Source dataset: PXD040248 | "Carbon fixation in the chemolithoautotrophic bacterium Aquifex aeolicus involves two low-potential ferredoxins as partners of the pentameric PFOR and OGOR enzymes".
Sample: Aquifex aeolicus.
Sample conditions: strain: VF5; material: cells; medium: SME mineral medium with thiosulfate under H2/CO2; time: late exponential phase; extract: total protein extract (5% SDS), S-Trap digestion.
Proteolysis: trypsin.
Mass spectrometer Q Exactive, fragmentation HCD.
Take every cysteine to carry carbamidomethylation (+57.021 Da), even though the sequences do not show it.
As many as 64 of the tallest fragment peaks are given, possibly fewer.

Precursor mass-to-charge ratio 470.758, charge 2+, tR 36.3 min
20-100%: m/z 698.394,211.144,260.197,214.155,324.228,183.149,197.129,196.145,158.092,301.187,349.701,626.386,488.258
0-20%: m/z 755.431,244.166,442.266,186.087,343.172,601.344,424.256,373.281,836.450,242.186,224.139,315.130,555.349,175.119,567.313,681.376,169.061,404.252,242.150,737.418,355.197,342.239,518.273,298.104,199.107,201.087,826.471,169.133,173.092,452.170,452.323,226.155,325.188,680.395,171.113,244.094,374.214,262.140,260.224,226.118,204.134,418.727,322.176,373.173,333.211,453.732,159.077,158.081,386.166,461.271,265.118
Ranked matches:
#1 NAEALPTPK [99%]
Matched intensity: 21%
Cleavages seen: 6 of 8
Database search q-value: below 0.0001
Protein match: Transcriptional regulator (DegT/DnrJ/Eryc1 family) (degT, O67617)
Location: 305-313
Residues whose order the peaks leave open: P6-T7, P8-K9
Fragment annotation: 158.09 is a(2); 626.39 is y(6); 755.43 is y(7); 244.17 is y(2); 442.27 is y(4); 186.09 is b(2); 424.26 is y(4)-H2O; 315.13 is b(3); 555.35 is y(5); 169.06 is b(2)-NH3; 737.42 is y(7)-H2O; 298.10 is b(3)-NH3; 826.47 is y(8); 226.16 is y(2)-H2O; 386.17 is b(4)
Likely also present: QLPLNQAR/2 at m/z 470.27, with 175.12 is y(1); 242.15 is b(2); 374.21 is y(3); 488.26 is y(4); 601.34 is y(5); 698.39 is y(6)